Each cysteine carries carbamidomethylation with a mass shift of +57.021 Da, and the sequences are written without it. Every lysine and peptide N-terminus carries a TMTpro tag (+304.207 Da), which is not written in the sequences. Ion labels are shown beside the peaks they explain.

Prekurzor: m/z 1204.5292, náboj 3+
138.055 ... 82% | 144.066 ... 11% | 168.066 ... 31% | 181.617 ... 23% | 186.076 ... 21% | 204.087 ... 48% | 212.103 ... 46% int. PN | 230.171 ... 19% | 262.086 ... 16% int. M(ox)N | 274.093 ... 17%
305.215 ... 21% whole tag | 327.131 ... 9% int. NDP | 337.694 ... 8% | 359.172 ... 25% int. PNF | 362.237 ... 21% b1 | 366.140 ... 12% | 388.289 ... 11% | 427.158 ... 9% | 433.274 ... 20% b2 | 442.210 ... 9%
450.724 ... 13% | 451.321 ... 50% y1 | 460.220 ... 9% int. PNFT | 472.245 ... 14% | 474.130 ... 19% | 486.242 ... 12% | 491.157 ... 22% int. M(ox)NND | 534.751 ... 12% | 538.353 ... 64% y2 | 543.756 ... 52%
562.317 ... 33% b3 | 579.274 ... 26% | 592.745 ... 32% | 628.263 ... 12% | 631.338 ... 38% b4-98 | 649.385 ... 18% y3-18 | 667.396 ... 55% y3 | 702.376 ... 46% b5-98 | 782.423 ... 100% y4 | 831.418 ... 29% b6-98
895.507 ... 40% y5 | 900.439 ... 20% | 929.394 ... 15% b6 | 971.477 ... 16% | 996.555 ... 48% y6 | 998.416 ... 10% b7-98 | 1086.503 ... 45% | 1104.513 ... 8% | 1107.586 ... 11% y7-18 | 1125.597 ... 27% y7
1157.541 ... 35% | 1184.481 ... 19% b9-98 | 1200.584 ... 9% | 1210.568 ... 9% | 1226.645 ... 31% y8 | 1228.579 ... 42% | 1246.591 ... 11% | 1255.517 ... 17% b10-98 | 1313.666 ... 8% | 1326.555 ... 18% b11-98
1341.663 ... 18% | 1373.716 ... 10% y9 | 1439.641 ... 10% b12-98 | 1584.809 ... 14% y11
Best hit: GAES(ph)AES(ph)ADAAIM(ox)NNDPNFTETIDESK (firm)
Modifications: phosphorylation on S4, phosphorylation on S7 and oxidation on M13
Monoisotopic mass: 3610.5556 Da
Mass error: +2.8 ppm
Intensity explained: 56%
Bond coverage: 14 of 26
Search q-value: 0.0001
From protein: Contactin-associated protein-like 2 (Cntnap2, Q9CPW0)
Location: 1301-1327
Residues whose order the peaks leave open: S4-E6, S7-D16, P17-N18

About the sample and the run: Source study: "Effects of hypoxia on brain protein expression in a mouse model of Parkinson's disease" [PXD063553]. organism=Mus musculus. Sample conditions: strain: C57BL/6J; material: substantia nigra; extract: phosphopeptide enrichment (Fe-NTA); method: TMTpro multiplex, Orbitrap LC-MS/MS; mixed conditions: alpha-synuclein monomer or preformed fibril injection, normoxia (21% oxygen) or hypoxia (11% oxygen). The peptides result from digestion with trypsin. The fragmentation method was HCD.